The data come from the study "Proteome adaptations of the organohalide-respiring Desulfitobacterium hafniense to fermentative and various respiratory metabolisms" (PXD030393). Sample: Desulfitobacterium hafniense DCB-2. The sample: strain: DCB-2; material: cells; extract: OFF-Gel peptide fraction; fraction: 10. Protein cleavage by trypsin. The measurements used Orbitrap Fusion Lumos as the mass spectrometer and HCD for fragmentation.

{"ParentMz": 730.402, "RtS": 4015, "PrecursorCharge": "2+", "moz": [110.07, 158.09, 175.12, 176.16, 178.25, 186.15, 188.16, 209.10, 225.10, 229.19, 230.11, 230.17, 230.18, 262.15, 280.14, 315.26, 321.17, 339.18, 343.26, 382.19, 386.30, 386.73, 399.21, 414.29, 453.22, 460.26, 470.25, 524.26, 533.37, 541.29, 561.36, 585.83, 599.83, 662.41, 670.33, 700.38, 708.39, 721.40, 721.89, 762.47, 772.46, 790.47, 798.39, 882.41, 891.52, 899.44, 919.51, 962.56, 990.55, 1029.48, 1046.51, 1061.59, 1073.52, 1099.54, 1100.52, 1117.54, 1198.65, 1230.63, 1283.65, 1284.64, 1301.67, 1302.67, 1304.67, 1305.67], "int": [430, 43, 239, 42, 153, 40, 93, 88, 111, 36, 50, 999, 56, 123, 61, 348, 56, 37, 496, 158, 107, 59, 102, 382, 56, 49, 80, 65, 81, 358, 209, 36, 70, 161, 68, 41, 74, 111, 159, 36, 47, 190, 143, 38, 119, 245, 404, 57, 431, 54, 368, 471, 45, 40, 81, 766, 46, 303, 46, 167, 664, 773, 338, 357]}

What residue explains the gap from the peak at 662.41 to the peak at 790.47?
Gap of 128.06 observed, consistent with residue mass 128.06 for glutamine (Q).

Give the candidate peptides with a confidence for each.
[TMT6plex]-LAFTQEAAHSR
Estimated confidence: confident, 99%

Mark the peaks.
[(110.07, "Imm-H"), (158.09, "y1-NH3"), (175.12, "y1"), (209.10, "internal-AH"), (225.10, "internal-HS"), (230.11, "internal-TQ"), (230.17, "intact tag"), (262.15, "y2"), (280.14, "internal-AAH"), (315.26, "a1"), (343.26, "b1"), (382.19, "y3-NH3"), (386.30, "a2"), (399.21, "y3"), (414.29, "b2"), (453.22, "y4-NH3"), (470.25, "y4"), (524.26, "y5-NH3"), (533.37, "a3"), (541.29, "y5"), (561.36, "b3"), (599.83, "b9^2"), (662.41, "b4"), (670.33, "y6"), (721.40, "precursor-H2O^2"), (721.89, "precursor-NH3^2"), (762.47, "a5"), (772.46, "b5-H2O"), (790.47, "b5"), (798.39, "y7"), (882.41, "y8-NH3"), (891.52, "a6"), (899.44, "y8"), (919.51, "b6"), (962.56, "a7"), (990.55, "b7"), (1029.48, "y9-NH3"), (1046.51, "y9"), (1061.59, "b8"), (1099.54, "y10-H2O"), (1100.52, "y10-NH3"), (1117.54, "y10"), (1198.65, "b9")]

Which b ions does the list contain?
b1, b2, b3, b4, b5, b6, b7, b8 and b9.

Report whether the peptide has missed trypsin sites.
None.

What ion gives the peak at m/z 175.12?
What appears at m/z 175.12 is y1, namely the last residue (R), charge 1+.